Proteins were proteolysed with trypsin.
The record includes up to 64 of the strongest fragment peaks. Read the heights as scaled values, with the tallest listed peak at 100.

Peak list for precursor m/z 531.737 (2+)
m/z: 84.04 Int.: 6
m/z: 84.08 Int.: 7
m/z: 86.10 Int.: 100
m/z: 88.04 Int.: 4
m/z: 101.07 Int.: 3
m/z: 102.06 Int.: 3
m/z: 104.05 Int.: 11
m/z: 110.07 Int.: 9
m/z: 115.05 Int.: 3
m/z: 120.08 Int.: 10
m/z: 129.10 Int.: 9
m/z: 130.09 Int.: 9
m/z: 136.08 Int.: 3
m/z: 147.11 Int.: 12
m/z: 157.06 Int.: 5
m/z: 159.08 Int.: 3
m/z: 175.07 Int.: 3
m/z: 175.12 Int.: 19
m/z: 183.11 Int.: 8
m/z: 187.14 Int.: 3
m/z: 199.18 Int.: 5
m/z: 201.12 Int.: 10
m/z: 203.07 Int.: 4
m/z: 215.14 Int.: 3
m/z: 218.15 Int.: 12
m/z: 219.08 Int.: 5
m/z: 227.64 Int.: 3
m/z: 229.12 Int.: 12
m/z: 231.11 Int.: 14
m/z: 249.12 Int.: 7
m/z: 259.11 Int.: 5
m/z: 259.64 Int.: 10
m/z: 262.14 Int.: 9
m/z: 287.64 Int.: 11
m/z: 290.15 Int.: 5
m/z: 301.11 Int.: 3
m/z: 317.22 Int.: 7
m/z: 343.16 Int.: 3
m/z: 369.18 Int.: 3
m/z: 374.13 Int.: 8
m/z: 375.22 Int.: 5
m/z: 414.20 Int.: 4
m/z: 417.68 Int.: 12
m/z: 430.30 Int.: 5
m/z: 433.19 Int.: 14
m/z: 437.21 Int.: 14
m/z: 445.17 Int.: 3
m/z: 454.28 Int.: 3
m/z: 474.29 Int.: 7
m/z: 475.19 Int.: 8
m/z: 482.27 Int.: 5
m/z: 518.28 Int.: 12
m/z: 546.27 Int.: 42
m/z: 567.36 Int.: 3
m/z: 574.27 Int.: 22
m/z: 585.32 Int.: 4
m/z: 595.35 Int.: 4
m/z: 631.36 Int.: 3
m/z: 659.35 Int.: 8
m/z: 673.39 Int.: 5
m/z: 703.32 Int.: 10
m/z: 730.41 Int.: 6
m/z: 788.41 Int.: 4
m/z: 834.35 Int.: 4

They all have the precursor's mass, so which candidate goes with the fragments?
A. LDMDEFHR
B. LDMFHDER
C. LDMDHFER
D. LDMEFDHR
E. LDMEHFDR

E, namely LDMEHFDR. Matching b and y ions: 6 for A, 6 for B, 6 for C, 8 for D and 10 for E.

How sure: very strong, 99%
Fragment matches: L/I immonium 86.10, y4 574.27, y1 175.12, y3 437.21, b2 229.12, y6 2+ 417.68, y4 2+ 287.64, M immonium 104.05, a2 201.12, y5 703.32, F immonium 120.08, H immonium 110.07, y7 2+ 475.19, E-H2O immonium 84.04, y2 290.15, y6 834.35, D immonium 88.04, E immonium 102.06, y5-H2O 2+ 343.16
Looks chimeric with: M[Oxidation]REIISDGNELVAK, 3+, precursor 530.94. Ions: y1 147.11, y2 218.15, y3 317.22, y4 430.30, b3 433.19, b4 546.27, b5 659.35, y6 673.39, y7 730.41